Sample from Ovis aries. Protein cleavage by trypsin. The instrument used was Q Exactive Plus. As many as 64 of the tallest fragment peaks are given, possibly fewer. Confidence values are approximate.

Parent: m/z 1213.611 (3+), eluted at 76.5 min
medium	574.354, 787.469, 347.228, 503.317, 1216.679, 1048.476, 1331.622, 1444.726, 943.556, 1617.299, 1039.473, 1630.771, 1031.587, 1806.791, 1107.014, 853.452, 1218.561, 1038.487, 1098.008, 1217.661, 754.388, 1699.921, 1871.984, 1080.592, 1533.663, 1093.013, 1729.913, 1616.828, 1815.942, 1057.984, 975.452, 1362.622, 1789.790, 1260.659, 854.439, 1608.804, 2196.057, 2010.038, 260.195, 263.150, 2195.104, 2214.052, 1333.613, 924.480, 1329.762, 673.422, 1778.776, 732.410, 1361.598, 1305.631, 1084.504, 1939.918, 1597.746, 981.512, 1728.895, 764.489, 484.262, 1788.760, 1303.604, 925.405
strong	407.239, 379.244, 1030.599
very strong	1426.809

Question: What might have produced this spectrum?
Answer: {"LGVHPSSC[Carbamidomethyl]HGWIIGEHGDSSVPLWSGVNVAGVSLK": "99%"}

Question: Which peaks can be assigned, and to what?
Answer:
| m/z | ion |
|---|---|
| 260.195 | y2 |
| 347.228 | y3 |
| 379.244 | a4 |
| 407.239 | b4 |
| 503.317 | y5 |
| 574.354 | y6 |
| 673.422 | y7 |
| 787.469 | y8 |
| 943.556 | y10 |
| 975.452 | b9 |
| 1030.599 | y11 |
| 1048.476 | b20-H2O^2 |
| 1098.008 | b21-H2O^2 |
| 1107.014 | b21^2 |
| 1216.679 | y12 |
| 1218.561 | b11 |
| 1329.762 | y13 |
| 1331.622 | b12 |
| 1426.809 | y14 |
| 1444.726 | b13 |
| 1616.828 | y31^2 |
| 1630.771 | b15 |
| 1699.921 | y17 |
| 1871.984 | y19 |
| 1939.918 | b18 |
| 2195.104 | y22 |

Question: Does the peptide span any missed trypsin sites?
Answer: No.

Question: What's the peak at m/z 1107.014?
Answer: You are looking at b21^2 at m/z 1107.014, which corresponds to the first 21 residues (LGVHPSSCHGWIIGEHGDSSV), charge 2+.